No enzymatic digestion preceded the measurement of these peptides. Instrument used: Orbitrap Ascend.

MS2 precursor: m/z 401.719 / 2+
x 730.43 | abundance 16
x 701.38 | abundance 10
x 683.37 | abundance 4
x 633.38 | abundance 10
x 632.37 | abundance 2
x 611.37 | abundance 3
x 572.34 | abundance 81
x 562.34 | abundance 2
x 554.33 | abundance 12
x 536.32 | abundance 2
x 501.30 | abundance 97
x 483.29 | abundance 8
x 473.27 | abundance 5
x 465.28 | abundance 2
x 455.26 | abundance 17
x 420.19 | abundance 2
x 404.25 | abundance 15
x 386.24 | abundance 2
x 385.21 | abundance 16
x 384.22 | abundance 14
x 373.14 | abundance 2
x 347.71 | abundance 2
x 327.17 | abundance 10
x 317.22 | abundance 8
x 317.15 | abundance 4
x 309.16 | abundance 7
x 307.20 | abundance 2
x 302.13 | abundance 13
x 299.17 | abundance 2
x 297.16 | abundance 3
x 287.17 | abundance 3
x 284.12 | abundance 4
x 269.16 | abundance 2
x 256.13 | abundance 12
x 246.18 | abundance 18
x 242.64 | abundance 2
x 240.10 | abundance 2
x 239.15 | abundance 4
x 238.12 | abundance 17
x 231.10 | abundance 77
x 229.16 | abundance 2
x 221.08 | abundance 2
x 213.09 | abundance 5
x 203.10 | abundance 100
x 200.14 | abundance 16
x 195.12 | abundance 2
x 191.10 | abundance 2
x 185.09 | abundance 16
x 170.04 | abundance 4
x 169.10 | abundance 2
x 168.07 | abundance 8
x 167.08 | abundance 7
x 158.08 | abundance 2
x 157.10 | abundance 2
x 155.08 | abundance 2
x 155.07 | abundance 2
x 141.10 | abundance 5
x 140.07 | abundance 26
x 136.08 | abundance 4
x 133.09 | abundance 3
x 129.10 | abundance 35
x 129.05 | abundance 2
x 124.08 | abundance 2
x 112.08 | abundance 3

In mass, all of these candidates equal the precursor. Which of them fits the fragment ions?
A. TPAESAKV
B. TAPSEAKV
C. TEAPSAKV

The answer is C. How many b and y ions does each candidate match? 4 for A, 3 for B and 8 for C.

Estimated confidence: very high, 99%
Explained peaks:
y2: 246.18
y3: 317.22
y4: 404.25
y5: 501.30
y6: 572.34
y7: 701.38
b2: 231.10
b3: 302.13
y2-NH3: 229.16
y4-H2O: 386.24
y5-H2O: 483.29
y5-NH3++: 242.64
y6-H2O: 554.33
y7-H2O: 683.37
b2-H2O: 213.09
b3-H2O: 284.12
a2: 203.10
internal AP-CO: 141.10
internal PS-CO: 157.10
internal PS-H2O: 167.08
internal AP: 169.10
internal PS: 185.09
internal AK: 200.14
internal APS-H2O: 238.12
internal APS: 256.13
internal SAK-H2O: 269.16
internal SAK: 287.17
internal APSA: 327.17
internal PSAK: 384.22